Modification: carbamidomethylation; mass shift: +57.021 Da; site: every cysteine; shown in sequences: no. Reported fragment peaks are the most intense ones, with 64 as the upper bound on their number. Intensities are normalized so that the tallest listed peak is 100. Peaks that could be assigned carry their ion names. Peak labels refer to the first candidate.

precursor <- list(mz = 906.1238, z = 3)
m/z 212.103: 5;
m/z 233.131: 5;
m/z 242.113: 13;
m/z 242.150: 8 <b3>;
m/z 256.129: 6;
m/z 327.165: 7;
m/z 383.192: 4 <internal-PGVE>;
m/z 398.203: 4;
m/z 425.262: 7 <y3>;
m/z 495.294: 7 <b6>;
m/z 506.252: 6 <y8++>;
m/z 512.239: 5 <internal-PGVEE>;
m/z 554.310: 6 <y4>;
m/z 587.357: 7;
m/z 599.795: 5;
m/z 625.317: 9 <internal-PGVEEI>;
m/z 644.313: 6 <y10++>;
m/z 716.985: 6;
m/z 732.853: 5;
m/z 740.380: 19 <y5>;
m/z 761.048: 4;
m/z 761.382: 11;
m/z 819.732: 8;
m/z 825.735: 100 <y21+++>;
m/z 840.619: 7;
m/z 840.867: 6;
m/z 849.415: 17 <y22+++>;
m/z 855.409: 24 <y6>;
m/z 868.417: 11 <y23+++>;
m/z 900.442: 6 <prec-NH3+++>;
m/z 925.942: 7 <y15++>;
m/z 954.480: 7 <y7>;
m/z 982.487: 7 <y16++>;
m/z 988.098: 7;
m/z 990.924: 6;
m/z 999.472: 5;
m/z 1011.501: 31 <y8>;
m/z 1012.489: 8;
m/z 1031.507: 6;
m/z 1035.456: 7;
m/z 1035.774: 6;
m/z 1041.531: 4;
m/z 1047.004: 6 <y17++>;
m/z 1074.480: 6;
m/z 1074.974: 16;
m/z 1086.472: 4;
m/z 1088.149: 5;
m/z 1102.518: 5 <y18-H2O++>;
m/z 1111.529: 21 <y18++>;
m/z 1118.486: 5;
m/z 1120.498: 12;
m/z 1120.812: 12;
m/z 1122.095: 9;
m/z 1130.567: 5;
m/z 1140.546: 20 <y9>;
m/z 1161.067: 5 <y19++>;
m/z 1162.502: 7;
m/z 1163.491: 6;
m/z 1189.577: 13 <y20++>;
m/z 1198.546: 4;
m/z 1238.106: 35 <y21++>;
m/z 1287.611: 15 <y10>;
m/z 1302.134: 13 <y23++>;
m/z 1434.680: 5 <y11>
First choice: IGAPGVEEIKSNSFFEGVDWEHIR [highly likely]
PTMs: none; Monoisotopic mass: 2715.3293 Da; Precursor mass error: +7.5 ppm; Matched intensity: 64%; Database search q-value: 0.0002; Protein: Serine/threonine-protein kinase 38 (STK38, Q15208); Residues: 368-391; Precursor neutral mass: 2715.350 Da

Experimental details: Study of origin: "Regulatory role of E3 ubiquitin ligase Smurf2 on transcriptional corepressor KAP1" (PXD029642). The sample originates from Homo sapiens. Recorded for this sample: strain: HEK293T; material: cells; genotype: FLAG-KAP1 overexpression. Digestion enzyme: trypsin. Recorded with HCD fragmentation (instrument: Q Exactive).